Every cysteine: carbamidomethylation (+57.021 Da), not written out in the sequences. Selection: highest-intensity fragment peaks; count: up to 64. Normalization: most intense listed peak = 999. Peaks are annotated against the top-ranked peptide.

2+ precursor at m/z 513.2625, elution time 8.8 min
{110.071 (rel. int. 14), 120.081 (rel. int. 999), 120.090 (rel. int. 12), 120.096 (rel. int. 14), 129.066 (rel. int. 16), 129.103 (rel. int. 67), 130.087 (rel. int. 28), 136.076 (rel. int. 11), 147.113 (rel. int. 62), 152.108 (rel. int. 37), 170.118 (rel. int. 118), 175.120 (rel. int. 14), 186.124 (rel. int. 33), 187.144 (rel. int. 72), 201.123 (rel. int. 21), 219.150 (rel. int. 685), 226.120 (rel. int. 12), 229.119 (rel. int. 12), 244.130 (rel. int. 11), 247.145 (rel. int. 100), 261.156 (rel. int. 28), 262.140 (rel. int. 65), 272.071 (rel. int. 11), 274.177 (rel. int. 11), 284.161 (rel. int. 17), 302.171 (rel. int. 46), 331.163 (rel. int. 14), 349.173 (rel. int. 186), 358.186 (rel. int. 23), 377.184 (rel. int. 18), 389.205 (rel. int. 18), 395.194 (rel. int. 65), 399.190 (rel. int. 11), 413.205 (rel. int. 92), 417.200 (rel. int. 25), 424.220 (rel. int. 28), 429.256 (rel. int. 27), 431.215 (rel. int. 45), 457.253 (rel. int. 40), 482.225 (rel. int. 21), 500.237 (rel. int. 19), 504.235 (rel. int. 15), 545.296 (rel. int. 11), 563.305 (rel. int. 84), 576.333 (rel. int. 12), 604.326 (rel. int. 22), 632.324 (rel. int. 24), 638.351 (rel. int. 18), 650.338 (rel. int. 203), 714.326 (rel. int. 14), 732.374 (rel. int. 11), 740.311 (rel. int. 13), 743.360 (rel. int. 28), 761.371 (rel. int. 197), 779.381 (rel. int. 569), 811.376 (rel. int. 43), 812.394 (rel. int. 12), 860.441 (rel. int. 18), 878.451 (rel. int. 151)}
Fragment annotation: [(147.11, "y1 +K"), (262.14, "y2 +D"), (349.17, "y3 +S"), (563.31, "y4 +K(+86.04)"), (650.34, "y5 +S"), (779.38, "y6 +E"), (878.45, "y7 +V"), (247.15, "b2 +FV"), (129.10, "y1-H2O"), (130.09, "y1-NH3"), (244.13, "y2-H2O"), (331.16, "y3-H2O"), (545.30, "y4-H2O"), (632.32, "y5-H2O"), (761.37, "y6-H2O"), (860.44, "y7-H2O"), (431.22, "y7-NH3^2"), (219.15, "a2"), (201.12, "int. VE-CO"), (229.12, "int. VE"), (274.18, "int. SK(+86.04)-CO"), (284.16, "int. SK(+86.04)-H2O"), (302.17, "int. SK(+86.04)"), (389.21, "int. SK(+86.04)S"), (399.19, "int. K(+86.04)SD-H2O"), (417.20, "int. K(+86.04)SD"), (504.24, "int. SK(+86.04)SD"), (120.08, "immonium F")]
Peptide matches: {"FVESK(+86.04)SDK": "fairly confident"}
Formula: C45H72N10O17 | Intensity explained: 80% | Bond coverage: 7 of 7 | Precursor neutral mass: 1024.510 Da | Order taken from the database: none

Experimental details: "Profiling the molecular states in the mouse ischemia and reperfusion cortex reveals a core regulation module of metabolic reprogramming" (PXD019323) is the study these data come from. In terms of species, the sample is from Mus musculus. The study examines how lactate accumulating during the ischemia stage of ischemic stroke affects brain injury through protein lysine lactylation. Label-free proteome and lactylproteome profiling compared mouse ischemic cortex from sham mice, mice after 6 h ischemia, and mice after 1.5 h ischemia plus 24 h reperfusion, with three replicates per group. Cleavage enzyme: trypsin. Fragmentation: HCD; instrument: Q Exactive Plus.